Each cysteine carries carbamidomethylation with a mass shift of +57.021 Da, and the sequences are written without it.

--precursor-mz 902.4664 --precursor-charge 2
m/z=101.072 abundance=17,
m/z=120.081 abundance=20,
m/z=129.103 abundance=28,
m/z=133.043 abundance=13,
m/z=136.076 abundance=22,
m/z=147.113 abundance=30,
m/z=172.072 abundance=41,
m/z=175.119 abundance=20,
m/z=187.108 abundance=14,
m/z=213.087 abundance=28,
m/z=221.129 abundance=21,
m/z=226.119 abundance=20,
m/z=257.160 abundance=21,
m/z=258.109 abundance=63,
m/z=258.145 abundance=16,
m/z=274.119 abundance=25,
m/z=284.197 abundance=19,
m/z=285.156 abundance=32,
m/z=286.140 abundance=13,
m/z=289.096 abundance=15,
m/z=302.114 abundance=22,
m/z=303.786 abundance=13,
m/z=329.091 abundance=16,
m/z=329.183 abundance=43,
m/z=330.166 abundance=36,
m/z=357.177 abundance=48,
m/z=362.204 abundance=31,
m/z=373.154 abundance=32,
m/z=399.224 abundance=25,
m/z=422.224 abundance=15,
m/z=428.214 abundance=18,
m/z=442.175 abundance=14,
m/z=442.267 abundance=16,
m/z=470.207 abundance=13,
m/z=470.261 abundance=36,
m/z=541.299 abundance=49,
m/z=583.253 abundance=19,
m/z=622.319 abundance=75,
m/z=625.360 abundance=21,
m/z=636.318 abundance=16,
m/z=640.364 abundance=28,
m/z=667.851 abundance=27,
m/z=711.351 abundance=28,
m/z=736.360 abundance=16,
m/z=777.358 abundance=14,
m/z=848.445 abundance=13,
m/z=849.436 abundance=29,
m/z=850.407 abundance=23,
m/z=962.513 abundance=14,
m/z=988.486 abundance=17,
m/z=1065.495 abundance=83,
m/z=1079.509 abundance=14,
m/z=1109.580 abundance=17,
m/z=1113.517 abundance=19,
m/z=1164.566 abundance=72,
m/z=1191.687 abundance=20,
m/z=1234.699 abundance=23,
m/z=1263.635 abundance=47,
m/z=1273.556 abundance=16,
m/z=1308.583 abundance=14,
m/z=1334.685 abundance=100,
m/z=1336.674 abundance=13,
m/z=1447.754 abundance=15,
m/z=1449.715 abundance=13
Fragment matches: 147.113 is y1, 362.204 is y3, 622.319 is y5, 736.360 is y6, 850.407 is y7, 1065.495 is y9, 1164.566 is y10, 1263.635 is y11, 1447.754 is y13, 258.109 is b3, 357.177 is b4, 470.261 is b5, 541.299 is b6, 640.364 is b7, 129.103 is y1-H2O, 257.160 is y2-H2O, 258.145 is y2-NH3, 329.183 is a4, 442.267 is a5, 187.108 is internal VS, 284.197 is internal VLA, 286.140 is internal ADV, 399.224 is internal ADVL, 101.072 is imm Q, 136.076 is imm Y
What it could be:
1. AADVLAVVSQNNPYSQK - 99%
Formula: C78H126N22O27
Share of listed intensity explained: 50%
Bonds covered: 11 of 16
Protein: Hsp70-binding protein 1 (LOC116298722, A0A6P8I730)
Residues: 178-194

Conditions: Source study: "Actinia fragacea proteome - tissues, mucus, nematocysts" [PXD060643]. Sampled organism(s): Actinia fragacea. Conditions of this sample: extract: SDT buffer protein extract, trypsin digest. Protein cleavage by trypsin. These are HCD spectra acquired on Q Exactive HF.